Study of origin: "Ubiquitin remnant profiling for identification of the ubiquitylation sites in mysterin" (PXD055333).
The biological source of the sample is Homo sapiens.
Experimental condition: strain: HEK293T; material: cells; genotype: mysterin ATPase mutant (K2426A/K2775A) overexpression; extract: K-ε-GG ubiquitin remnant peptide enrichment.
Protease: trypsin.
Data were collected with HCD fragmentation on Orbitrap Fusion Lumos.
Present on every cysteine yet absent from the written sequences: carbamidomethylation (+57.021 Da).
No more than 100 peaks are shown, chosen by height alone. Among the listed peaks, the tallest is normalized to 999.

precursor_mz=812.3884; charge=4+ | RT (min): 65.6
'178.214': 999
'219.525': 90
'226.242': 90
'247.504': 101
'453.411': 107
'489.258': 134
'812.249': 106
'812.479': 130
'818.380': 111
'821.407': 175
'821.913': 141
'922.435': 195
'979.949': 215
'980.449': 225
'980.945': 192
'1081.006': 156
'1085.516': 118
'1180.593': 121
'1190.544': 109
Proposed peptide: IQNK(gg)PYTETVDSDGRPDEVVAEEAWQR
Confidence in the match: 0.60
Other candidates: none of these - 0.40
Ions assigned: 980.449 is y17 2+ iso1, 979.949 is y17 2+, 922.435 is y16 2+, 980.945 is y17 2+ iso2, 821.407 is y14 2+, 821.913 is y14 2+ iso1, 489.258 is y3, 818.380 is y6